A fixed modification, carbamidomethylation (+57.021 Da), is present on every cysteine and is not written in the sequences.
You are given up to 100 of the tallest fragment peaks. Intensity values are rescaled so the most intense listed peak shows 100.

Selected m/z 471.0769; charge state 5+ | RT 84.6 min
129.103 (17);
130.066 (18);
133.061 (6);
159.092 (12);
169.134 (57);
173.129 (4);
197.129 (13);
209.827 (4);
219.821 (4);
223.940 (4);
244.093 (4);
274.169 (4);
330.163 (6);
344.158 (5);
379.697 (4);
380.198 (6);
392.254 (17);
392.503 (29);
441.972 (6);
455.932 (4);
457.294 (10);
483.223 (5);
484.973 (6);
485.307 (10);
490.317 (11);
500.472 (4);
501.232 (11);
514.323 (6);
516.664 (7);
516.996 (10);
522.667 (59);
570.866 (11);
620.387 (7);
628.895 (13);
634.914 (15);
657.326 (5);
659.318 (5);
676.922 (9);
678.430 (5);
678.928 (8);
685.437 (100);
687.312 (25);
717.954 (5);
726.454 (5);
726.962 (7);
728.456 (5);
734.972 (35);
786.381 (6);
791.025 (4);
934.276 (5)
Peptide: DQKEWVPVTKLGRLVREGKI
Confidence: high, 90%
Mods: none | Monoisotopic mass: 2350.3485 Da | Error: -0.2 ppm | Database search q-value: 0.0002 | From protein: Small ribosomal subunit protein uS5 (LOC113507345, A0A7E5WYR8) | Location: 46-65 | Protein's organism: Trichoplusia ni | Precursor neutral mass: 2350.348 Da
Marked peaks:
* 159.09 = Imm-W
* 169.13 = VP-CO internal
* 197.13 = VP internal
* 244.09 = b2
* 344.16 = b5++
* 457.29 = y12+++
* 483.22 = b4-H2O
* 490.32 = y13+++
* 501.23 = b4
* 514.32 = y9++
* 522.67 = y14+++
* 570.87 = y10++
* 634.91 = y11++
* 659.32 = a5
* 676.92 = y12-NH3++
* 685.44 = y12++
* 687.31 = b5
* 726.45 = y13-NH3++
* 726.96 = y13-NH3++ 13C
* 734.97 = y13++
* 786.38 = b6

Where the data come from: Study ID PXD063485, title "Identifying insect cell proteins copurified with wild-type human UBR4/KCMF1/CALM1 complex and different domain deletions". This one is from Trichoplusia ni. Cleaved with Asp-N. Instrument used: Orbitrap Exploris 480. Fragmentation used: HCD.